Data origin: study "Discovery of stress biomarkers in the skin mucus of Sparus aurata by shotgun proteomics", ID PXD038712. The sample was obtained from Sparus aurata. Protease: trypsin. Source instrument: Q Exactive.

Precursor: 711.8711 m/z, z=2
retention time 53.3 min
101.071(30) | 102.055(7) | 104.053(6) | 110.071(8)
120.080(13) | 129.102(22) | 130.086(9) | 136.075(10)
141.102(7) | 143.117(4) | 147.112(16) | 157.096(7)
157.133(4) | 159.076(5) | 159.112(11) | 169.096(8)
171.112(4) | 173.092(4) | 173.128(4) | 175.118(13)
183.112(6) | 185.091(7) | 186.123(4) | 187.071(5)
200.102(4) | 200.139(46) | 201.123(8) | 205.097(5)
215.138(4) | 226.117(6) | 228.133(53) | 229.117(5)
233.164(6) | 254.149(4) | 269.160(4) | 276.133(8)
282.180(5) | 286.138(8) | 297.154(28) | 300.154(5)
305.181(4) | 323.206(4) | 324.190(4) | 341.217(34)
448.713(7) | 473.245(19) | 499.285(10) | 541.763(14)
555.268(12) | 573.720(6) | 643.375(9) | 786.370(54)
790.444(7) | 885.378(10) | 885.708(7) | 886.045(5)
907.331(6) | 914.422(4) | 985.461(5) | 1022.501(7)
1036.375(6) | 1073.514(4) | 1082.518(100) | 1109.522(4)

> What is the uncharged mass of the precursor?
Neutral mass: 1421.728 Da; formula: (m/z − 1.00728) × 2.

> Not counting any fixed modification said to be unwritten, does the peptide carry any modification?
No modifications to list.

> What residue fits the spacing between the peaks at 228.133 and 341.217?
The step is 113.084; leucine or isoleucine (L/I) has residue mass 113.084 and matches it.

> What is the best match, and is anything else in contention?
#1 NLIPAQPSEPGSGR - almost certain

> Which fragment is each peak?
- 175.118: y_1
- 473.245: y_5
- 786.370: y_8
- 914.422: y_9
- 985.461: y_10
- 1082.518: y_11
- 541.763: y_11++
- 228.133: b_2
- 341.217: b_3
- 448.713: y_9-H2O++
- 323.206: b_3-H2O
- 324.190: b_3-NH3
- 200.139: a_2
- 141.102: internal-PA-CO
- 157.096: internal-PS-CO
- 169.096: internal-PA
- 185.091: internal-PS
- 200.102: internal-AQ
- 226.117: internal-QP
- 282.180: internal-IPA
- 297.154: internal-PAQ
- 101.071: imm. Q
- 102.055: imm. E

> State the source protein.
Sin3A-associated protein a (SAP130, A0A671U8U1), residues 667 to 680.